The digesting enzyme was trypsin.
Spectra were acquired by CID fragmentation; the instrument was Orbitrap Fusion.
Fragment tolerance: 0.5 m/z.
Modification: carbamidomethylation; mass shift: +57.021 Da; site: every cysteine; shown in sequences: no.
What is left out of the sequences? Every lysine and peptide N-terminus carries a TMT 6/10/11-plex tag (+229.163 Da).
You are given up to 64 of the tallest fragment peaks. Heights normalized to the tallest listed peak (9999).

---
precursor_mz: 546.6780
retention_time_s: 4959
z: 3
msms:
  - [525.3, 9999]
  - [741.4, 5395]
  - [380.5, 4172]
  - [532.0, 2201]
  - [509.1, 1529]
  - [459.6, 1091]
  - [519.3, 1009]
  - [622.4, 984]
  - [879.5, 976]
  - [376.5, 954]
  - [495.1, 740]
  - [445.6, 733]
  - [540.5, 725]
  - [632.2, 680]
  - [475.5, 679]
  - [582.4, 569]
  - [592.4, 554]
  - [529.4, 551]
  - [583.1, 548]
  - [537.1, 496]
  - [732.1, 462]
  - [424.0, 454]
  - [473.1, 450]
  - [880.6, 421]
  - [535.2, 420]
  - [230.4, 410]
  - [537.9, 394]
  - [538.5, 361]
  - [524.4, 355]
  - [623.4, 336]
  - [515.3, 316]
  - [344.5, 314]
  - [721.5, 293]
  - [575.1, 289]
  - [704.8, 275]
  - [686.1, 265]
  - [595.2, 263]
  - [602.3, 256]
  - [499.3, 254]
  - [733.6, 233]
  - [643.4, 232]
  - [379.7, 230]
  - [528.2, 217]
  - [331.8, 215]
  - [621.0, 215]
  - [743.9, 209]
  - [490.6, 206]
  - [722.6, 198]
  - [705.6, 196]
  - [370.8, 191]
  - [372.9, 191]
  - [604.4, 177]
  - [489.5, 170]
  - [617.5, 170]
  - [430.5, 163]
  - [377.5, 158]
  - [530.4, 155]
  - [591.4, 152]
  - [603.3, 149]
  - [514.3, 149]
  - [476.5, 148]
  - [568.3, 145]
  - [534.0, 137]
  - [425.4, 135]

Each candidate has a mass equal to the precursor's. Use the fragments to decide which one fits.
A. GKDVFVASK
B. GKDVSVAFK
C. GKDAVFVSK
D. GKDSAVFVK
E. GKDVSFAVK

Best fit: D

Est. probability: 98%
Peak annotations: 376.5 (y1+), 377.5 (y1+ iso1), 380.5 (b3++), 424.0 (b4++), 459.6 (b5++), 475.5 (y2+), 476.5 (y2+ iso1), 509.1 (b6++), 582.4 (b7++), 622.4 (y3+), 623.4 (y3+ iso1), 721.5 (y4+), 741.4 (b3-H2O+), 879.5 (y6+), 880.6 (y6+ iso1)